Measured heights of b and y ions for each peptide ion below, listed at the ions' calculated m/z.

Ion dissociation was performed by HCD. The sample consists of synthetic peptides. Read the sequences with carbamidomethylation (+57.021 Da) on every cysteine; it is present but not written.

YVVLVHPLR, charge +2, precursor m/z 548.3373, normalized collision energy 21
175.119 ... 5 y1
263.139 ... 51 b2
311.195 ... 2 y5^2
362.207 ... 36 b3
367.737 ... 16 y6^2
385.256 ... 28 y3
417.271 ... 100 y7^2
461.281 ... 3 b8^2
466.806 ... 11 y8^2
475.292 ... 29 b4
522.315 ... 70 y4
574.360 ... 24 b5
621.383 ... 41 y5
711.419 ... 17 b6
734.467 ... 36 y6
833.536 ... 45 y7
921.556 ... 3 b8

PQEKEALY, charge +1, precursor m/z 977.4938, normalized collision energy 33
226.119 ... 89 b2
355.161 ... 100 b3
483.256 ... 53 b4
612.299 ... 67 b5
623.340 ... 27 y5
683.336 ... 95 b6
752.383 ... 12 y6
796.420 ... 83 b7

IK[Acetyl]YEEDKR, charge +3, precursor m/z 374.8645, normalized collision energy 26
152.111 ... 1 y2^2
175.119 ... 13 y1
209.624 ... 12 y3^2
274.145 ... 1 y4^2
284.197 ... 16 b2
303.214 ... 33 y2
338.667 ... 2 y5^2
418.241 ... 12 y3
420.198 ... 54 y6^2
447.260 ... 6 b3
505.251 ... 100 y7^2
547.283 ... 24 y4
576.303 ... 2 b4
676.326 ... 46 y5
839.389 ... 21 y6

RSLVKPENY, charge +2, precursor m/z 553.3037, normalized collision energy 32
182.081 ... 11 y1
296.124 ... 22 y2
341.224 ... 8 b6^2
357.224 ... 7 b3
405.745 ... 26 b7^2
425.167 ... 2 y3
456.293 ... 49 b4
462.767 ... 19 b8^2
522.219 ... 33 y4
584.388 ... 100 b5
650.314 ... 8 y5
810.483 ... 33 b7
862.467 ... 4 y7
924.526 ... 3 b8
949.499 ... 1 y8

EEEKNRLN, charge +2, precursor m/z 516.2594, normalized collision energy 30
133.061 ... 100 y1
259.092 ... 25 b2
322.696 ... 49 y5^2
387.217 ... 63 y6^2
393.691 ... 25 b6^2
402.246 ... 25 y3
450.233 ... 55 b7^2
451.738 ... 23 y7^2
644.384 ... 42 y5
773.426 ... 73 y6

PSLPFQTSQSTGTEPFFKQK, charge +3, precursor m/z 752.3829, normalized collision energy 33
147.113 ... 5 y1
185.092 ... 60 b2
275.171 ... 15 y2
298.176 ... 24 b3
395.229 ... 10 b4
397.732 ... 18 y6^2
403.266 ... 23 y3
512.777 ... 1 y8^2
541.287 ... 2 y9^2
542.297 ... 12 b5
550.335 ... 23 y4
591.811 ... 4 y10^2
635.327 ... 5 y11^2
670.356 ... 12 b6
697.403 ... 8 y5
742.873 ... 4 y13^2
771.404 ... 7 b7
793.396 ... 4 y14^2
794.456 ... 100 y6
857.426 ... 6 y15^2
858.436 ... 6 b8
923.499 ... 12 y7
930.960 ... 5 y16^2
979.486 ... 38 y17^2
986.494 ... 4 b9
1024.546 ... 8 y8
1036.028 ... 4 y18^2
1081.568 ... 27 y9
1182.615 ... 16 y10
1269.647 ... 21 y11
1397.706 ... 2 y12
1484.738 ... 5 y13
1585.786 ... 5 y14

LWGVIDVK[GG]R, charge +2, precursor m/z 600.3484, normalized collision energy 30
175.119 ... 4 y1
300.171 ... 25 b2
357.192 ... 18 b3
372.722 ... 1 y5^2
417.257 ... 3 y2
456.261 ... 5 b4
516.325 ... 10 y3
543.806 ... 8 y8^2
631.352 ... 21 y4
744.436 ... 45 y5
843.505 ... 10 y6
900.526 ... 100 y7
1086.605 ... 5 y8